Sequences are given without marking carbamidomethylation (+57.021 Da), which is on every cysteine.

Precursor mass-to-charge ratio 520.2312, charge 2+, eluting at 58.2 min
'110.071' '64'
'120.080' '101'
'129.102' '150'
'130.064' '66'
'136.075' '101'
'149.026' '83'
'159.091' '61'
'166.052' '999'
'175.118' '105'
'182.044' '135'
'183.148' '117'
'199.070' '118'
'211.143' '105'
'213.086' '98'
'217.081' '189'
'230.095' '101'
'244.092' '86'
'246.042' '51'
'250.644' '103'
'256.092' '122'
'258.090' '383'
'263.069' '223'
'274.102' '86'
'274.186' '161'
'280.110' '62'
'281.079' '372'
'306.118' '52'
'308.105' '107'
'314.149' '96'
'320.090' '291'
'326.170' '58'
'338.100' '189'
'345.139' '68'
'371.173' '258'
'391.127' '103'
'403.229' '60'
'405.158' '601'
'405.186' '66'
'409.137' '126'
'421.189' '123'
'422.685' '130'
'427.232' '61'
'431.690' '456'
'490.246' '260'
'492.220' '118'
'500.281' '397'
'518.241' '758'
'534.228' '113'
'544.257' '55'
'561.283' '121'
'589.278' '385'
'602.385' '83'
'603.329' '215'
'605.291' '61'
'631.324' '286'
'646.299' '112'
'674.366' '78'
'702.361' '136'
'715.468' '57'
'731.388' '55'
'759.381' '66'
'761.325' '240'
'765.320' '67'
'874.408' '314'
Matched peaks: 166.052 -> y1 | 281.079 -> y2 | 338.100 -> y3 | 409.137 -> y4 | 211.143 -> b2 | 371.173 -> b3 | 518.241 -> b4 | 631.324 -> b5 | 702.361 -> b6 | 759.381 -> b7 | 874.408 -> b8 | 217.081 -> y2-64 | 263.069 -> y2-18 | 274.102 -> y3-64 | 320.090 -> y3-18 | 345.139 -> y4-64 | 391.127 -> y4-18 | 605.291 -> y6-64 | 765.320 -> y7-64 | 183.148 -> a2 | 490.246 -> a4 | 603.329 -> a5 | 674.366 -> a6 | 731.388 -> a7 | 230.095 -> internal PC-28 | 244.092 -> internal AGD | 258.090 -> internal PC | 280.110 -> internal CF-28 | 308.105 -> internal CF | 405.158 -> internal PCF | 421.189 -> internal CFL | 589.278 -> internal PCFLA | 646.299 -> internal PCFLAG | 120.080 -> F immonium
Rank 1: IPCFLAGDM[Oxidation] (confident, 99%)
Modifications: oxidation on M9; Calculated mass: 1038.4514 Da; Cleavages seen: 7 of 8; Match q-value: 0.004; Protein's organism: Mus musculus; Measured neutral mass: 1038.448 Da; Residues the ladder does not order: I1-P2

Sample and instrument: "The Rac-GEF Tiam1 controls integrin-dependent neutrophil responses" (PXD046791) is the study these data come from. Derived from Mus musculus. The peptides result from digestion with trypsin. Acquired on Orbitrap Fusion Lumos with HCD.